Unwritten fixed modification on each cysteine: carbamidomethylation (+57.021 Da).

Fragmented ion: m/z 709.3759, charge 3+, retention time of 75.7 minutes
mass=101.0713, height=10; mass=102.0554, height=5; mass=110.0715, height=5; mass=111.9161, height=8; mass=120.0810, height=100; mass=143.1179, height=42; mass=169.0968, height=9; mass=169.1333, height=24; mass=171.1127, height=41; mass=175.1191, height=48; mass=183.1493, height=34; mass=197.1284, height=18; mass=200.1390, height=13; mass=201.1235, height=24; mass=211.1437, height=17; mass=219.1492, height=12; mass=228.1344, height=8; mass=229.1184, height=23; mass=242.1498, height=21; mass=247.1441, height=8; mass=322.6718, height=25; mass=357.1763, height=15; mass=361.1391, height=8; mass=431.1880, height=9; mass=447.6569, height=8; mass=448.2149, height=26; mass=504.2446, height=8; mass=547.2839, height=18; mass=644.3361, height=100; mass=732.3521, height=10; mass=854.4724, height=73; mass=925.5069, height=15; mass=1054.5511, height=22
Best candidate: GLADLDLQFVEAPLPVTGDR
P(correct): 99%
Mods: none; Chemical formula: C95H152N24O31; Monoisotopic mass: 2125.1055 Da; Error: +0.2 ppm; Cleavages seen: 10 of 19; Organism: Synechococcus elongatus
Ion assignments: 101.07 imm(Q) | 102.06 imm(E) | 120.08 imm(F) | 143.12 a2 | 169.10 int AP | 169.13 int PV-CO | 171.11 b2 | 175.12 y1 | 183.15 int PL-CO | 197.13 int PV | 201.12 int VT | 211.14 int PL | 219.15 int FV-CO | 229.12 int DL | 242.15 b3 | 247.14 int FV | 322.67 y6^2 | 357.18 b4 | 431.19 y4-NH3 | 448.21 y4 | 504.24 int DLQF | 547.28 y5 | 644.34 y6 | 854.47 y8 | 925.51 y9 | 1054.55 y10

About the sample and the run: organism=Synechococcus elongatus PCC 7942 = FACHB-805. Digestion of the proteins employed trypsin. The instrument used was Q Exactive.